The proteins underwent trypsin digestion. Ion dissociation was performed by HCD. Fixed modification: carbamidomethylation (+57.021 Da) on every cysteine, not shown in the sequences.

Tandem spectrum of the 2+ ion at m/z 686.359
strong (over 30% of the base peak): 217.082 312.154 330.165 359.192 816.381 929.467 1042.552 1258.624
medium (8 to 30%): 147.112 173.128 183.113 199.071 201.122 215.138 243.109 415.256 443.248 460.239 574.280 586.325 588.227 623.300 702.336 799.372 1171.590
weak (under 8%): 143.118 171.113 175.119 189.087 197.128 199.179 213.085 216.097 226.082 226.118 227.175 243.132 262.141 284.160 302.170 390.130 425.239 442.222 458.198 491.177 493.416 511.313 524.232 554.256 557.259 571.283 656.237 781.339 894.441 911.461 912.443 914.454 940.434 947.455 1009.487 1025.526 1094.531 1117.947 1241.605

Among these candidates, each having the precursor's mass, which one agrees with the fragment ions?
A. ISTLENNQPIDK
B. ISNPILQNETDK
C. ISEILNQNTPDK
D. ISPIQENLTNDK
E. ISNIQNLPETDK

(C)

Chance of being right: 99%
What each peak is:
147.112: y1
173.128: a2
183.113: b2-H2O
189.087: int SE-CO
199.071: int SE-H2O
199.179: int IL-CO
201.122: b2
213.085: int PD
215.138: int EI-CO
216.097: int NT
217.082: int SE
227.175: int IL
243.109: int NQ
243.132: int EI
262.141: y2
302.170: a3
312.154: b3-H2O
330.165: b3
359.192: y3
415.256: a4
425.239: b4-H2O
443.248: b4
458.198: int NQNT
460.239: y4
557.259: y5-NH3
574.280: y5
702.336: y6
816.381: y7
911.461: y8-H2O
912.443: y8-NH3
929.467: y8
1025.526: y9-NH3
1042.552: y9
1171.590: y10
1241.605: y11-NH3
1258.624: y11